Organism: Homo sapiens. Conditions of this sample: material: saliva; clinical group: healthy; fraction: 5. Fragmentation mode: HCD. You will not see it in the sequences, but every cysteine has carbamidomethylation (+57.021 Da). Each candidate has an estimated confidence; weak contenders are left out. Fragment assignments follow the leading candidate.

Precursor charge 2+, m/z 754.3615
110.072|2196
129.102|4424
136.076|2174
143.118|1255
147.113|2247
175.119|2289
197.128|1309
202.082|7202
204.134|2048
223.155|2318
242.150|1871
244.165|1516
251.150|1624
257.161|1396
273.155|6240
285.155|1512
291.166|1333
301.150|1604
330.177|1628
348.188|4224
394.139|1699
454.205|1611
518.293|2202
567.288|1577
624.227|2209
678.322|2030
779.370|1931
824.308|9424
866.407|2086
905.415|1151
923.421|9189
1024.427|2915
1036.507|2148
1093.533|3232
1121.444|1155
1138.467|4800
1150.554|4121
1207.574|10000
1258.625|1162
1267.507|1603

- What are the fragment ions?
  147.113 y1
204.134 y2
291.166 y3
348.188 y4
518.293 y6
678.322 y7
779.370 y8
866.407 y9
923.421 y10
1036.507 y11
1093.533 y12
1150.554 y13
1207.574 y14
202.082 b3
301.150 b4
129.102 y1-H2O
273.155 y3-H2O
330.177 y4-H2O
905.415 y10-H2O
454.205 b7-H2O
567.288 b8-H2O
285.155 int(GGGL)

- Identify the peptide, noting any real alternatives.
  #1 SGGVGGGLGSTCGLGSGK [99%]

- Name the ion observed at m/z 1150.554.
  At m/z 1150.554 the ion is y13, which denotes the last 13 residues (GGLGSTCGLGSGK), charge 1+.

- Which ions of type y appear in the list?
  y1, y2, y3, y4, y6, y7, y8, y9, y10, y11, y12, y13 and y14.

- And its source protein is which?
  Keratin, type II cytoskeletal 78 (KRT78, Q8N1N4), residues 444 to 461.